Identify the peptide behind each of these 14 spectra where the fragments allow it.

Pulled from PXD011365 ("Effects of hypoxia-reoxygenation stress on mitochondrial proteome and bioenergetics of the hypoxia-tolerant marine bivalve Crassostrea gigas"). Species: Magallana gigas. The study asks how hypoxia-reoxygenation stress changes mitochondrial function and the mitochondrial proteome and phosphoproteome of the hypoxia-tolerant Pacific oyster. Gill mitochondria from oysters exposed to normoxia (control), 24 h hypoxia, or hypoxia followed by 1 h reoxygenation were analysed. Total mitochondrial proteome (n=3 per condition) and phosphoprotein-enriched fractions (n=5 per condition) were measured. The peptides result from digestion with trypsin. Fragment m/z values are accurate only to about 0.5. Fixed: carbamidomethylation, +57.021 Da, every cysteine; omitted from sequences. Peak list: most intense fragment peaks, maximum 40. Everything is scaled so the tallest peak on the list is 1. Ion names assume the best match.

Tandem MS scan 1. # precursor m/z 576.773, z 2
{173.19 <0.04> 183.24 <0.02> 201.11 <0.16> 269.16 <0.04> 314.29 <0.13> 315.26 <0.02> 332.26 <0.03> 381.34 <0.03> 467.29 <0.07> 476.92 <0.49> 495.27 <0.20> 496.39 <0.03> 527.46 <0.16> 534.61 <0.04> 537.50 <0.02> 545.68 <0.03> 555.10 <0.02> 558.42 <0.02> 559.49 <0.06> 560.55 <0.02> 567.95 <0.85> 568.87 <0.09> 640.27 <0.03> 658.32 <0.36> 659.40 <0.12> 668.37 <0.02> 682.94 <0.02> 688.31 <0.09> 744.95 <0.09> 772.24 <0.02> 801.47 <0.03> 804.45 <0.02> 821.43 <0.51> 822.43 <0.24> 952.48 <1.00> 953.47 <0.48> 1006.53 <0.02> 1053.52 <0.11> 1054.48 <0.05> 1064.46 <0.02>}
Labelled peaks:
381.34	y3 +SFK
658.32	y5 +YN
821.43	y6 +Y
952.48	y7 +M
476.92	y7²⁺
1053.52	y8 +T
527.46	y8²⁺
201.11	b2 +VT
332.26	b3 +M
772.24	b6 +YYN
1006.53	b8 +SF
804.45	y6-NH3
183.24	b2-H2O
314.29	b3-H2O
173.19	a2
467.29	a4
495.27	y4 or b4
567.95	precursor-H2O²⁺
659.40	y5 iso1
822.43	y6 iso1
953.47	y7 iso1
1054.48	y8 iso1
What it could be:
- VTMYYNSFK, very high
Formula: C54H77N11O15S | Calculated mass: 1151.5321 Da | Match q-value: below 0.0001

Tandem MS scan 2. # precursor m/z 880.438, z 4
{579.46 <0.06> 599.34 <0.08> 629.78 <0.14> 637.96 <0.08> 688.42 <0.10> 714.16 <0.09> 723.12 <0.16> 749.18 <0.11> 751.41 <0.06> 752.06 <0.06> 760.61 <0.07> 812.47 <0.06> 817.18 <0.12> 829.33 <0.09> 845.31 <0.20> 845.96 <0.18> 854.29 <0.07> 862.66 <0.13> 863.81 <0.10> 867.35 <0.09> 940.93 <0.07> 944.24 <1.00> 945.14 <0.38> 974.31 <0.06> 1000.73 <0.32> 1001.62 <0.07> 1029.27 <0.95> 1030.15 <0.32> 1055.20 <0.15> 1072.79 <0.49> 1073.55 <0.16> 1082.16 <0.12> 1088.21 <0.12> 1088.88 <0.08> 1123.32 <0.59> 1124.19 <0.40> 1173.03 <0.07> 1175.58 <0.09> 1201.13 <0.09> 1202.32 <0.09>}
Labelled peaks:
944.24	y16²⁺
629.78	y16³⁺
1000.73	y17²⁺ +L
1029.27	y18²⁺ +G
1072.79	y19²⁺ +S
1123.32	y20²⁺ +T
749.18	y20³⁺
1173.03	y21²⁺ +V
1201.13	y22²⁺ +G
974.31	y27³⁺
1055.20	y29³⁺ +NQ
1088.21	y30³⁺ +V
599.34	b5
829.33	b7 +TE
1175.58	b11
637.96	b12²⁺ +V
817.18	b16²⁺
751.41	y6-H2O
812.47	b7-NH3
What it could be:
- AWVNQTETSTGVTSGLPYDVTTEQALKHEEVK, high
Formula: C153H240N40O55 | Calculated mass: 3517.7213 Da | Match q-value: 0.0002

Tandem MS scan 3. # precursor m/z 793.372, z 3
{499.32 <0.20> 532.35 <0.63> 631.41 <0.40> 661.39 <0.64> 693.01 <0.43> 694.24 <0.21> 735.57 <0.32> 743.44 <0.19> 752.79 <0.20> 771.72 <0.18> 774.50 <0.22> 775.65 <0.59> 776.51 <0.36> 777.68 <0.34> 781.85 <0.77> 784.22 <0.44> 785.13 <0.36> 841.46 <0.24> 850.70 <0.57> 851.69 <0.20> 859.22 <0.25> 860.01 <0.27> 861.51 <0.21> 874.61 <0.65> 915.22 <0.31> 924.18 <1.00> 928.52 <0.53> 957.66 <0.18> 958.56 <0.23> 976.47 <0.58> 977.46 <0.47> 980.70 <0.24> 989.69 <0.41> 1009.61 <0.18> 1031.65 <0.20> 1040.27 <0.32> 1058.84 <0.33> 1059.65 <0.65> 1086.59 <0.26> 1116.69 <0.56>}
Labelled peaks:
661.39	y6
774.50	y7 +I
861.51	y8 +S
976.47	y9 +D
752.79	y14²⁺
874.61	y16²⁺ +NE
989.69	y18²⁺ +MV
1040.27	y19²⁺ +T
631.41	b6
1009.61	b19²⁺
1116.69	b21²⁺ +VD
958.56	y9-H2O
980.70	y18-H2O²⁺
693.01	b13-H2O²⁺
850.70	b16-H2O²⁺
532.35	y5 or b5
915.22	b17-H2O²⁺ or y17-H2O²⁺
924.18	y17²⁺ or b17²⁺
What it could be:
- DLATMVNEQGETIDSIEGNVDK, high
Formula: C97H160N26O41S | Calculated mass: 2377.0955 Da | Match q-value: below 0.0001

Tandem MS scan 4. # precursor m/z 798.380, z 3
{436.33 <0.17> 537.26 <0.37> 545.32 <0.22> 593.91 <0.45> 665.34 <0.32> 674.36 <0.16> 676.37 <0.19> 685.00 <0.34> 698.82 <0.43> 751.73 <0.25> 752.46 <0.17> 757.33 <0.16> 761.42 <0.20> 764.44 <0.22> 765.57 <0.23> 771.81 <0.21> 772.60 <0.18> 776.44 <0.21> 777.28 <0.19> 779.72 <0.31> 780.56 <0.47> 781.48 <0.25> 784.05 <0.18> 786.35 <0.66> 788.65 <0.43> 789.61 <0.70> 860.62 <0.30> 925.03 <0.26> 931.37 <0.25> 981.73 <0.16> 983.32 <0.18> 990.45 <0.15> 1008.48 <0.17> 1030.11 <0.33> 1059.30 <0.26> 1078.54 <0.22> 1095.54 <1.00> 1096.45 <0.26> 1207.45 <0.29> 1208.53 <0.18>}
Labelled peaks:
545.32	y5
674.36	y6 +E
761.42	y7 +S
593.91	y11²⁺
757.33	y14²⁺ +VDL
537.26	b5
1207.45	b11
860.62	b16²⁺
925.03	b17²⁺ +E
1095.54	b20²⁺ +PIM
1208.53	b11 iso1
What it could be:
- YTASNNDNVDLPISQSEPIMGK, high
Formula: C101H161N27O38S | Calculated mass: 2392.1217 Da | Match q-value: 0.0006 | Source protein: Protein VPRBP (CGI_10027448, K1Q5P2) | Taxon: Magallana gigas

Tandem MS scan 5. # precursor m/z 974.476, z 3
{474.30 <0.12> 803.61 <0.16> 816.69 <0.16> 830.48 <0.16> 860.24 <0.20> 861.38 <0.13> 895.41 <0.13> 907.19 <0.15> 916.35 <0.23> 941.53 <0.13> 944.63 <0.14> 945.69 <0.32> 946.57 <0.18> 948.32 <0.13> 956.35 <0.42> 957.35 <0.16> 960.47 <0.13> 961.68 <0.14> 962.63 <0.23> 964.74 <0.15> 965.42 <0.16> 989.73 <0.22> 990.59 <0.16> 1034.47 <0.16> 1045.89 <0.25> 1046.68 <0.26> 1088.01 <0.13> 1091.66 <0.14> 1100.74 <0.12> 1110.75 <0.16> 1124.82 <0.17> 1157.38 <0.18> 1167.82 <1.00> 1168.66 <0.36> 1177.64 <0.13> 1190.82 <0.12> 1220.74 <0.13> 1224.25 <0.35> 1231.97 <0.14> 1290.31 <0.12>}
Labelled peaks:
1220.74	y9
803.61	y13²⁺
895.41	y15²⁺ +AL
945.69	y16²⁺ +T
989.73	y17²⁺ +S
1045.89	y18²⁺ +L
1110.75	y19²⁺ +E
1167.82	y20²⁺ +N
1224.25	y21²⁺ +I
816.69	y21³⁺
944.63	b8
860.24	y14²⁺ or y22³⁺
What it could be:
- LTEMINELSTALTGVKHEQEYMEVR, high
Formula: C125H205N33O43S2 | Calculated mass: 2920.4310 Da | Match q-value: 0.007

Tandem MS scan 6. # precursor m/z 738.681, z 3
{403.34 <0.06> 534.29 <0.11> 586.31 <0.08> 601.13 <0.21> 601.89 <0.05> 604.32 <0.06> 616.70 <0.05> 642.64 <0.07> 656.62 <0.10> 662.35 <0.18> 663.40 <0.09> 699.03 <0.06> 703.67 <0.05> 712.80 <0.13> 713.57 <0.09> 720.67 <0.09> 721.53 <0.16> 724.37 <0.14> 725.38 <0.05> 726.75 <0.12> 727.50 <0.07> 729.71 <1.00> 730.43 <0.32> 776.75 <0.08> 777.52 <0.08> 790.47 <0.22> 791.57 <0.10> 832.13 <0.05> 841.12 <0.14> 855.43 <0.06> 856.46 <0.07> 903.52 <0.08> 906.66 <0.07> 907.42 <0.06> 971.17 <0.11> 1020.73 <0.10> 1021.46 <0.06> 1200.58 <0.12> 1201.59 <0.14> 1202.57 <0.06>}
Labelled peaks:
403.34	y3 +EVR
534.29	y4 +M
662.35	y5 +Q
790.47	y6 +Q
903.52	y7 +L
656.62	b11²⁺
712.80	b12²⁺ +L
841.12	b14²⁺ +QQ
906.66	b15²⁺ +M
971.17	b16²⁺ +E
1020.73	b17²⁺ +V
791.57	y6 iso1
What it could be:
- SKGGFWDEFEQLQQMEVR, very high
Formula: C98H144N26O31S | Calculated mass: 2213.0212 Da | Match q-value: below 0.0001

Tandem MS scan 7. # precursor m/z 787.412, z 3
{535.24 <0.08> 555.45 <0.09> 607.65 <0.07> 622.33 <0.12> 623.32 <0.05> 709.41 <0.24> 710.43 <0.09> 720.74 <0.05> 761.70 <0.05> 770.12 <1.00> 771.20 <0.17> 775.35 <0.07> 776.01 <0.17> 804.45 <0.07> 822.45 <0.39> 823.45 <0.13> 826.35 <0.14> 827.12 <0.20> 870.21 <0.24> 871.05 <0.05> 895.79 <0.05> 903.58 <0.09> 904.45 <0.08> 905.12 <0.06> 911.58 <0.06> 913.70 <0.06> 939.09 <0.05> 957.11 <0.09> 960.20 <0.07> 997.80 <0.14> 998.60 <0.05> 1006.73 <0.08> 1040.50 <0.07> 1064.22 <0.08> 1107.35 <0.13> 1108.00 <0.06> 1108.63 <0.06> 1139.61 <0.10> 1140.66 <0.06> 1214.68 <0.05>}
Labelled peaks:
535.24	y5
622.33	y6 +S
709.41	y7 +S
822.45	y8 +I
960.20	y18²⁺
555.45	b5
911.58	b8 +DQL
1040.50	b9 +E
1139.61	b10 +V
770.12	b14²⁺
826.35	b15²⁺ +I
870.21	b16²⁺ +S
913.70	b17²⁺ +S
957.11	b18²⁺ +S
1006.73	b19²⁺ +V
1064.22	b20²⁺ +D
804.45	y8-H2O
997.80	b19-H2O²⁺
903.58	y17²⁺ or y9-H2O
623.32	y6 iso1
710.43	y7 iso1
823.45	y8 iso1
1140.66	b10 iso1
What it could be:
- VTQLLDQLEVGENVISSSVDSK, high
Formula: C100H170N26O39 | Calculated mass: 2359.2118 Da | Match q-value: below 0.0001

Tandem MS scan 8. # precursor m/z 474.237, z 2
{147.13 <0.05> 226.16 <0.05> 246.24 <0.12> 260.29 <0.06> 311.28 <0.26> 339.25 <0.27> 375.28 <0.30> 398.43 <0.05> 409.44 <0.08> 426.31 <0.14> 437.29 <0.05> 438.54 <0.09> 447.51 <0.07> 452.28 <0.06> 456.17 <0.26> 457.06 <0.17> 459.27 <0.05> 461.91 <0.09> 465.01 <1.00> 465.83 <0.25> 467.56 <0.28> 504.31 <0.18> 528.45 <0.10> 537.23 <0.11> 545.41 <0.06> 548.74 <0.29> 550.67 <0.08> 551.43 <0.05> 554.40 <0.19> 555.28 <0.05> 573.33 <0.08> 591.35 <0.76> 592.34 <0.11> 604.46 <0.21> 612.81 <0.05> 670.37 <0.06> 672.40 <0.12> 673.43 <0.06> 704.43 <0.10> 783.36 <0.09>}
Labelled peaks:
147.13	y1 +K
260.29	y2 +I
375.28	y3 +D
504.31	y4 +E
591.35	y5 +S
704.43	y6 +I
573.33	b5
226.16	b2-H2O
339.25	b3-H2O
426.31	b4-H2O
670.37	b6-H2O
783.36	b7-H2O
465.01	precursor-H2O²⁺
592.34	y5 iso1
What it could be:
- ENISEDIK, very high
Formula: C39H66N10O17 | Calculated mass: 946.4607 Da | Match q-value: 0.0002

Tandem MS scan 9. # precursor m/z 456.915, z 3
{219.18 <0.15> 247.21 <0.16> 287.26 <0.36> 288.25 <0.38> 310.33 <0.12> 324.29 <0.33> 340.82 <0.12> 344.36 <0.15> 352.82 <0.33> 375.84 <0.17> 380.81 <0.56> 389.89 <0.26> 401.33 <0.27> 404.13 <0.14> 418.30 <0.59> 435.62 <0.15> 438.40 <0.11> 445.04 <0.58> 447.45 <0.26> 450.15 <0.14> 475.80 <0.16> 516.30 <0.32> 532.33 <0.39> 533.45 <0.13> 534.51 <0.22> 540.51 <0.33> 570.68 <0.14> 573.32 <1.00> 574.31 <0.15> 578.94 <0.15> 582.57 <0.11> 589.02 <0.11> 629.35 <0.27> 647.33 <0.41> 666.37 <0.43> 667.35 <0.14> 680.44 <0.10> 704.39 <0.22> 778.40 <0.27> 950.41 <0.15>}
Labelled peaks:
288.25	y2 +LR
401.33	y3 +I
516.30	y4 +D
573.32	y5 +G
287.26	y5²⁺
704.39	y6 +M
352.82	y6²⁺
570.68	y10²⁺
647.33	b6-H2O
324.29	b6-H2O²⁺
778.40	b7-H2O
389.89	b7-H2O²⁺
418.30	b8-H2O²⁺
950.41	b9-H2O
475.80	b9-H2O²⁺
532.33	b10-H2O²⁺
589.02	b11-H2O²⁺
574.31	y5 iso1
What it could be:
- EVVHLSMGDILR, very high
Formula: C59H101N17O18S | Calculated mass: 1367.7231 Da | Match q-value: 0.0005

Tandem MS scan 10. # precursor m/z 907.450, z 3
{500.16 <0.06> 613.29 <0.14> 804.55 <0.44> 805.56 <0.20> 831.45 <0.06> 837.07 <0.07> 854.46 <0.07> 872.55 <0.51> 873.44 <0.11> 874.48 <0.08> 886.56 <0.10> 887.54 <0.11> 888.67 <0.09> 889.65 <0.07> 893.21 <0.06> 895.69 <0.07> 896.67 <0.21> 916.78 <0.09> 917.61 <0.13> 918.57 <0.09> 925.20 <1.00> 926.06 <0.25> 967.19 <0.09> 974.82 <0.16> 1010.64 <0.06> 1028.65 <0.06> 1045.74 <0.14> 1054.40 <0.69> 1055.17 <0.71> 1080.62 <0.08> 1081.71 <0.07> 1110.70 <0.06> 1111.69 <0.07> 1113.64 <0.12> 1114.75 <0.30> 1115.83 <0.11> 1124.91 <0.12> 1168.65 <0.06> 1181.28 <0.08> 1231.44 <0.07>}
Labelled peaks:
896.67	y16²⁺
925.20	y17²⁺ +G
974.82	y18²⁺ +V
1054.40	y19²⁺ +C
500.16	b5
613.29	b6 +I
872.55	b8 +CV
887.54	y16-H2O²⁺
1045.74	y19-H2O²⁺
854.46	b8-H2O
873.44	b8 iso1
What it could be:
- LADEAICVGPAPTNQSYLNM[Oxidation]DAILK, very low
- LADEAICVGP[Oxidation]APTNQSYLNMDAILK, very low
- LADEAICVGPAP[Oxidation]TNQSYLNMDAILK, very low
Same sequence; the site is what is uncertain.

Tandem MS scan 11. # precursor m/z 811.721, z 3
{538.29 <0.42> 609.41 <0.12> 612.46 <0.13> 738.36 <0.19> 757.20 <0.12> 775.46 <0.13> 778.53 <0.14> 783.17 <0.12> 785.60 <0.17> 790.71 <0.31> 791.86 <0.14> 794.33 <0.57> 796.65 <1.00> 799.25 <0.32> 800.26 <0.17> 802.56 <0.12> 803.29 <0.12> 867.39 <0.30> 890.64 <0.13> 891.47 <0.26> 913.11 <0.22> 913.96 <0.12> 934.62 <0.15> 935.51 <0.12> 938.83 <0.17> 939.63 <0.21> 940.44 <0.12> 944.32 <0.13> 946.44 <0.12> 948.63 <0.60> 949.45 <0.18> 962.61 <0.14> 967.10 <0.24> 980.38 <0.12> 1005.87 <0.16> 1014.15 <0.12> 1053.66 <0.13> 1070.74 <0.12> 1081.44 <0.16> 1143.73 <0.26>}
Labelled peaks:
538.29	y4
609.41	y5 +A
738.36	y6 +E
867.39	y7 +E
980.38	y8 +L
1081.44	y9 +T
967.10	y17²⁺
891.47	b8
612.46	b11²⁺ +ANF
913.11	b16²⁺
948.63	b17²⁺ +A
1014.15	b18²⁺ +M
1070.74	b19²⁺ +L
939.63	b17-H2O²⁺
What it could be:
- CINIGGYLANFETLEEAMLM[Oxidation]K, moderate
- CINIGGYLANFETLEEAM[Oxidation]LMK, very low
Same sequence; the site is what is uncertain.

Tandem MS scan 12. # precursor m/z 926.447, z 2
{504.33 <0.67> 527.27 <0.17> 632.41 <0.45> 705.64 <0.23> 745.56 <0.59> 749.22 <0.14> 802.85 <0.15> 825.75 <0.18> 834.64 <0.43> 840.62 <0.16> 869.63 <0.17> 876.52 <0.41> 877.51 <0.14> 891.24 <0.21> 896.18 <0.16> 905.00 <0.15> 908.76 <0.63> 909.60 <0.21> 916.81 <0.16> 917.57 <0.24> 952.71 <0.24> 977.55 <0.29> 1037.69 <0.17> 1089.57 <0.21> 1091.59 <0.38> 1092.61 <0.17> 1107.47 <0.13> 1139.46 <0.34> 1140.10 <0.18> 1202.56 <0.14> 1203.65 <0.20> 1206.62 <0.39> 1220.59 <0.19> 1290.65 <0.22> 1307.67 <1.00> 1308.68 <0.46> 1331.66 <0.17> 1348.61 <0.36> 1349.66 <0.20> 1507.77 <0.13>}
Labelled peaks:
504.33	y4
632.41	y5 +Q
745.56	y6 +L
876.52	y7 +M
977.55	y8 +T
1091.59	y9 +N
1206.62	y10 +D
1307.67	y11 +T
1507.77	y13 +SI
834.64	y14²⁺ +C
891.24	y15²⁺ +L
1107.47	b10
1220.59	b11 +L
1348.61	b12 +Q
1290.65	y11-NH3
527.27	b5-H2O
1089.57	b10-H2O
1202.56	b11-H2O
1203.65	b11-NH3
1331.66	b12-NH3
917.57	precursor-H2O²⁺
877.51	y7 iso1
1092.61	y9 iso1
1308.68	y11 iso1
1349.66	b12 iso1
What it could be:
- ALCSITDNTMLQSIER, very high
Formula: C75H130N22O28S2 | Calculated mass: 1850.8866 Da | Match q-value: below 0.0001

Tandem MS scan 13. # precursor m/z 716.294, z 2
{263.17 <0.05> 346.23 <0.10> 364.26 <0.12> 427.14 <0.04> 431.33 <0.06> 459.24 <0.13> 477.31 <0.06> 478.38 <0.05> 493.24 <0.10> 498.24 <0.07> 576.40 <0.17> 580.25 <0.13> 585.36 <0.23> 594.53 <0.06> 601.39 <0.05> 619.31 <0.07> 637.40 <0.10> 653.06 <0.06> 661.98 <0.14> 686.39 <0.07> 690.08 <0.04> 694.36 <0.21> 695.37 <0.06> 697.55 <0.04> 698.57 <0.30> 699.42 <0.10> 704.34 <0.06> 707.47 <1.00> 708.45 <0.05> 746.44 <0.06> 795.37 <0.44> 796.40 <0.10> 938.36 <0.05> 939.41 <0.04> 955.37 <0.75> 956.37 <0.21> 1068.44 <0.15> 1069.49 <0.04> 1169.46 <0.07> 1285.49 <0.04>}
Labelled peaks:
493.24	y4
580.25	y5 +S
694.36	y6 +N
795.37	y7 +T
955.37	y8 +C
1068.44	y9 +L
1169.46	y10 +T
585.36	y10²⁺
263.17	b2 +FD
364.26	b3 +T
477.31	b4 +L
637.40	b5 +C
939.41	b8 +TNS
1285.49	b11 +GCE
938.36	y8-NH3
576.40	y10-H2O²⁺
346.23	b3-H2O
459.24	b4-H2O
619.31	b5-H2O
707.47	precursor-H2O²⁺
695.37	y6 iso1
796.40	y7 iso1
956.37	y8 iso1
1069.49	y9 iso1
What it could be:
- FDTLCTNSGCEK, very high
Formula: C57H90N16O23S2 | Calculated mass: 1430.5806 Da | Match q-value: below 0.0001

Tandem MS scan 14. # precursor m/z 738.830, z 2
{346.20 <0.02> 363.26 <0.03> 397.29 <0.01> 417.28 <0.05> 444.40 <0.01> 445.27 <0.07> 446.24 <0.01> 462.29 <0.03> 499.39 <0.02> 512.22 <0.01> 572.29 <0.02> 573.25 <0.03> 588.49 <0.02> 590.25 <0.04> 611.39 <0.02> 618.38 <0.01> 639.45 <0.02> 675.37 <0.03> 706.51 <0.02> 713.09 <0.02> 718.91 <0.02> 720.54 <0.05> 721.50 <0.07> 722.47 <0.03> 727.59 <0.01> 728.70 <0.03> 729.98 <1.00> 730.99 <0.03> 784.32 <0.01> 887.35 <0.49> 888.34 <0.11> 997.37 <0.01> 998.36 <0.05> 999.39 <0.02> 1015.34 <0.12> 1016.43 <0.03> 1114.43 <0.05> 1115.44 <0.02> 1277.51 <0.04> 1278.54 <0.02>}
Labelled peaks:
512.22	y4
675.37	y5 +Y
887.35	y7 +PD
1015.34	y8 +Q
1114.43	y9 +V
1277.51	y10 +Y
363.26	b3 +QAY
462.29	b4 +V
590.25	b5 +Q
998.36	y8-NH3
346.20	b3-NH3
445.27	b4-NH3
573.25	b5-NH3
729.98	precursor-H2O²⁺
446.24	b4-NH3 iso1
888.34	y7 iso1
999.39	y8-NH3 iso1
1016.43	y8 iso1
1115.44	y9 iso1
1278.54	y10 iso1
What it could be:
- QAYVQPDYDYSK, high
Formula: C67H93N15O23 | Calculated mass: 1475.6569 Da | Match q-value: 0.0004